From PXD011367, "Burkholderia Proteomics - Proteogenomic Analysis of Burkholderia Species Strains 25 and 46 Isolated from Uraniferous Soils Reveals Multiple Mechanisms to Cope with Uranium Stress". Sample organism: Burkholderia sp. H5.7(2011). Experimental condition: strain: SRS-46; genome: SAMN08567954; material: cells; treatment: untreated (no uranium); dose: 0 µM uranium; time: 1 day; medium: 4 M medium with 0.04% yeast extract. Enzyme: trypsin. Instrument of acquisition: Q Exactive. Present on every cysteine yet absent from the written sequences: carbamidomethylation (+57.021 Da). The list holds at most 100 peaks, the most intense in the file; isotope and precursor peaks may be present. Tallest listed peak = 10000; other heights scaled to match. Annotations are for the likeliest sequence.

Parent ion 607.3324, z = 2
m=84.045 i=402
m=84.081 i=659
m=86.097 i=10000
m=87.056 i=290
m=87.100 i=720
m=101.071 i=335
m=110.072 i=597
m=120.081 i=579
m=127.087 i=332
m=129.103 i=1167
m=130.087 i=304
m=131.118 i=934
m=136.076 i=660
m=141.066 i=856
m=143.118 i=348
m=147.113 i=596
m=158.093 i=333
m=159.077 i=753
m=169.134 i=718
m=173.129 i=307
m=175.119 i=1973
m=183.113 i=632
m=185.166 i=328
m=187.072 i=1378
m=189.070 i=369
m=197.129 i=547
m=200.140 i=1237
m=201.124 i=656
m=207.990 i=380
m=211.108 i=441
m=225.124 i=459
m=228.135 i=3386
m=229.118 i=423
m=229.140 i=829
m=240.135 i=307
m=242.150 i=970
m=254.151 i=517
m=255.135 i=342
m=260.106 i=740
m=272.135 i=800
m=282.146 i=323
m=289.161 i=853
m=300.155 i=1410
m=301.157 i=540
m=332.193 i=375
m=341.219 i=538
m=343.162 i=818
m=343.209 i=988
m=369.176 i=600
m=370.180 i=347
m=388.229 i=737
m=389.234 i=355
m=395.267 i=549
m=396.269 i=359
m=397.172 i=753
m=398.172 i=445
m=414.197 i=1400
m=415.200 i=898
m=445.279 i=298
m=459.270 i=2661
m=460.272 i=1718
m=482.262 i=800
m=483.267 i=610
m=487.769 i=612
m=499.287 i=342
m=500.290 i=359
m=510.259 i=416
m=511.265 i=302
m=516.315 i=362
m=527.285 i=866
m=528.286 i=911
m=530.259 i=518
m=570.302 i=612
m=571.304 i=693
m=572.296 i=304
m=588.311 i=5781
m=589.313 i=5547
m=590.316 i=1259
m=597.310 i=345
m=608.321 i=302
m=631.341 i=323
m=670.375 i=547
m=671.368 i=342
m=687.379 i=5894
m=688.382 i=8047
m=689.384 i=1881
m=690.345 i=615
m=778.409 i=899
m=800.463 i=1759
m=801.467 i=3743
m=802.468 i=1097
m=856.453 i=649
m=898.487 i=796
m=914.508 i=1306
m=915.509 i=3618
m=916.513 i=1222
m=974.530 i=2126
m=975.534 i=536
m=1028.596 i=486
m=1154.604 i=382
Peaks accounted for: 175.119 -> y1+; 289.161 -> y2+; 388.229 -> y3+; 459.270 -> y4+; 588.311 -> y5+; 687.379 -> y6+; 800.463 -> y7+; 914.508 -> y8+; 187.072 -> b2+; 300.155 -> b3+; 414.197 -> b4+; 527.285 -> b5+; 158.093 -> y1-NH3+; 272.135 -> y2-NH3+; 570.302 -> y5-H2O+; 282.146 -> b3-H2O+; 397.172 -> b4-NH3+; 510.259 -> b5-NH3+; 159.077 -> a2+; 499.287 -> a5+; 200.140 -> internal LN-CO; 201.124 -> internal DL-CO; 228.135 -> internal LN; 229.118 -> internal DL; 341.219 -> internal LNL; 343.162 -> internal DLN; 84.045 -> imm(E-H2O); 86.097 -> imm(L/I); 87.056 -> imm(N); 87.100 -> imm(L/I) 13C; 229.140 -> internal LN 13C; 301.157 -> b3+ 13C; 389.234 -> y3+ 13C; 398.172 -> b4-NH3+ 13C; 460.272 -> y4+ 13C
Top hit: ADLNLVEAVNR
Match confidence: confident, 99%
Modified residues: none; Precursor error: +3.3 ppm; Intensity explained: 47%; Bonds covered: 9 of 10; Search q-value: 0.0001; Neutral mass: 1212.650 Da; Residues the ladder does not order: A1-D2